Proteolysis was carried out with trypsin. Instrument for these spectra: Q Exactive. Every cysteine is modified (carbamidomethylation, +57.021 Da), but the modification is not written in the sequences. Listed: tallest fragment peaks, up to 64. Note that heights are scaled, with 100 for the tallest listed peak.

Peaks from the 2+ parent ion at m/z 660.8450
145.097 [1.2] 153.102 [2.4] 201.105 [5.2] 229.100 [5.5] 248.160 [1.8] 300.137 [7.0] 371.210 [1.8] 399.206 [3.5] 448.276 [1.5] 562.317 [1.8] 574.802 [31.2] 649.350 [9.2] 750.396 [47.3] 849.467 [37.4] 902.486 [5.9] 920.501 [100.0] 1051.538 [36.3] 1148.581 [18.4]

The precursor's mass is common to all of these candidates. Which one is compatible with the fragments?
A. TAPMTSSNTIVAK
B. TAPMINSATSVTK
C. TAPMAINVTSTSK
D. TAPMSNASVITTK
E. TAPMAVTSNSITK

Candidate E. Matched b and y ions: 4 for A, 5 for B, 5 for C, 5 for D and 9 for E.

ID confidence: 0.99
Ions assigned:
145.097  a(2)
201.105  internal PM-CO
229.100  internal PM
248.160  y(2)
300.137  internal APM
399.206  internal PMAV
448.276  y(4)
562.317  y(5)
574.802  y(11)++
649.350  y(6)
750.396  y(7)
849.467  y(8)
902.486  y(9)-H2O
920.501  y(9)
1051.538  y(10)